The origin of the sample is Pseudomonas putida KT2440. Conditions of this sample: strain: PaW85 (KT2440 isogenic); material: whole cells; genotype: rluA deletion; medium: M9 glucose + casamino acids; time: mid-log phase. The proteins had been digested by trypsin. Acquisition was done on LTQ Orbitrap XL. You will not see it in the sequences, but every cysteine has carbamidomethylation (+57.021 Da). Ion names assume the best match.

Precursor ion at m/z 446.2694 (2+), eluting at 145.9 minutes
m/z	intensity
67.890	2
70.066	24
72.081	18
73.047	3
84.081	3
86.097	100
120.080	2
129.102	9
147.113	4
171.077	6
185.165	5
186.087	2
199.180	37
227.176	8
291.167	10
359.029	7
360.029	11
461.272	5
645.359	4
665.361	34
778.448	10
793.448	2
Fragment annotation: 147.113 is y1, 291.167 is y3, 461.272 is y5, 665.361 is y7, 778.448 is y8, 227.176 is b2, 129.102 is y1-H2O, 199.180 is a2, 84.081 is immonium K-NH3, 86.097 is immonium L/I, 120.080 is immonium F
First choice: ILGFGLSGK
Match confidence: confident, 99%
Modifications: none
Intensity explained: 73%
Cleavages seen: 5 of 8
Organism: Pseudomonas putida
Stretches of unproven order: G3-F4, G5-L6, S7-G8